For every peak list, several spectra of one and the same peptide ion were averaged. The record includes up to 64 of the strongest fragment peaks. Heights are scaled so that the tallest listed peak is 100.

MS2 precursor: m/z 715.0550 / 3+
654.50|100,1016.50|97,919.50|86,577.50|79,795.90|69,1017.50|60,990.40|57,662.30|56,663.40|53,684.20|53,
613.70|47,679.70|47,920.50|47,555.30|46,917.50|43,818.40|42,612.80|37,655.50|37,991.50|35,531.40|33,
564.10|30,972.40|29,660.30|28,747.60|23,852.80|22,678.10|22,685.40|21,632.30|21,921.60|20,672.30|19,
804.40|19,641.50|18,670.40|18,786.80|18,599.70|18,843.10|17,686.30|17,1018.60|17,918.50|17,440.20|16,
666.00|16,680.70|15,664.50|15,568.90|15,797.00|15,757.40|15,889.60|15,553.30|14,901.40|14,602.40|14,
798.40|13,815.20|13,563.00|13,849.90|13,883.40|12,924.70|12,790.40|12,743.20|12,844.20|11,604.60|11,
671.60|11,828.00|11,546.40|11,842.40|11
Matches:
  Q[Gln->pyro-Glu]SLQLHGGIVHATVSTPSSIK [secure, 99%]
Mods: cyclisation to pyroglutamate on Q1 | Theoretical neutral mass: 2142.1433 Da | Explained intensity: 44% | Backbone bonds with an ion: 9 of 20 | Organism: Schizosaccharomyces pombe
Matched peaks:
654.50|100 ?,1016.50|97 b10 or y20²⁺,919.50|86 y9,577.50|79 b11²⁺,795.90|69 y16²⁺,1017.50|60 ?,990.40|57 y10,662.30|56 ?,663.40|53 ?,684.20|53 ?,
613.70|47 y12²⁺,679.70|47 ?,920.50|47 y9 iso1,555.30|46 ?,917.50|43 b9,818.40|42 y8,612.80|37 b12²⁺,655.50|37 ?,991.50|35 y10 iso1,531.40|33 y5,
564.10|30 ?,972.40|29 ?,660.30|28 ?,747.60|23 ?,852.80|22 y17²⁺,678.10|22 ?,685.40|21 ?,632.30|21 y6,921.60|20 ?,672.30|19 b6-H2O or y20-H2O³⁺,
804.40|19 b8,641.50|18 ?,670.40|18 y13²⁺,786.80|18 ?,599.70|18 ?,843.10|17 ?,686.30|17 ?,1018.60|17 ?,918.50|17 b9 iso1,440.20|16 b4,
666.00|16 ?,680.70|15 ?,664.50|15 ?,568.90|15 ?,797.00|15 ?,757.40|15 ?,889.60|15 ?,553.30|14 b5,901.40|14 ?,602.40|14 ?,
798.40|13 ?,815.20|13 ?,563.00|13 ?,849.90|13 ?,883.40|12 ?,924.70|12 ?,790.40|12 ?,743.20|12 ?,844.20|11 ?,604.60|11 ?,
671.60|11 ?,828.00|11 ?,546.40|11 ?,842.40|11 ?

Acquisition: This one is from Schizosaccharomyces pombe. Frag. method: CID. Fragment tolerance: 0.5 m/z.